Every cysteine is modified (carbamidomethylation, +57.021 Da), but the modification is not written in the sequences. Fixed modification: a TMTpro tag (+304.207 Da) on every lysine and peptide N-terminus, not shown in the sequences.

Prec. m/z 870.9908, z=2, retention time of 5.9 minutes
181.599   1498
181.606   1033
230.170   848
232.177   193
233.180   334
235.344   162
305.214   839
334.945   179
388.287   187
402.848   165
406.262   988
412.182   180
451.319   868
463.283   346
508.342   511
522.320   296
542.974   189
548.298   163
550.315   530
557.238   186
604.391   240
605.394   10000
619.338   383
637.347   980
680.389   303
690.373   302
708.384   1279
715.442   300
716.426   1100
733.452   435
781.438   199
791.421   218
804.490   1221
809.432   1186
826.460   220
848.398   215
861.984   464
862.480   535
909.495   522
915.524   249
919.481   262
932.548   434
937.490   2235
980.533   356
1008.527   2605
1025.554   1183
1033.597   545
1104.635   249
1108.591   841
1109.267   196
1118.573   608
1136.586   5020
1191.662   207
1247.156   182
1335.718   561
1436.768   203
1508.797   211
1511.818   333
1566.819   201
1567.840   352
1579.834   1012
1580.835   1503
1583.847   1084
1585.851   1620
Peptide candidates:
1) TGSSATQAQPGK - confident
PTMs: only the fixed ones
Chemical formula: C61[13C]14H127N17[15N]4O25
Mass error: +0.4 ppm
Bonds covered: 11 of 11
Taxon: Mus musculus
Residues whose order the peaks leave open: none
Ions assigned:
181.599   1498 n/a
181.606   1033 n/a
230.170   848 n/a
232.177   193 n/a
233.180   334 n/a
235.344   162 n/a
305.214   839 whole tag
334.945   179 n/a
388.287   187 n/a
402.848   165 n/a
406.262   988 b1
412.182   180 n/a
451.319   868 y1
463.283   346 b2
508.342   511 y2
522.320   296 a3
542.974   189 n/a
548.298   163 n/a
550.315   530 b3
557.238   186 n/a
604.391   240 n/a
605.394   10000 y3
619.338   383 b4-H2O
637.347   980 b4
680.389   303 a5
690.373   302 b5-H2O
708.384   1279 b5
715.442   300 y4-H2O
716.426   1100 y4-NH3
733.452   435 y4
781.438   199 a6
791.421   218 b6-H2O
804.490   1221 y5
809.432   1186 b6
826.460   220 n/a
848.398   215 n/a
861.984   464 prec-H2O++
862.480   535 prec-NH3++
909.495   522 a7
915.524   249 y6-NH3
919.481   262 b7-H2O
932.548   434 y6
937.490   2235 b7
980.533   356 a8
1008.527   2605 b8
1025.554   1183 n/a
1033.597   545 y7
1104.635   249 y8
1108.591   841 a9
1109.267   196 n/a
1118.573   608 b9-H2O
1136.586   5020 b9
1191.662   207 y9
1247.156   182 n/a
1335.718   561 y11
1436.768   203 n/a
1508.797   211 n/a
1511.818   333 n/a
1566.819   201 n/a
1567.840   352 n/a
1579.834   1012 n/a
1580.835   1503 n/a
1583.847   1084 n/a
1585.851   1620 n/a

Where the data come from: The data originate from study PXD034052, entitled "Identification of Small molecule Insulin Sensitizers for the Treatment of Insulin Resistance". Sample source (organism): Mus musculus. Sample details: multiplex: pooled TMTpro-16plex channels of mixed experimental conditions. For digestion, trypsin was used. The spectra come from Orbitrap Eclipse, and fragmentation was by HCD.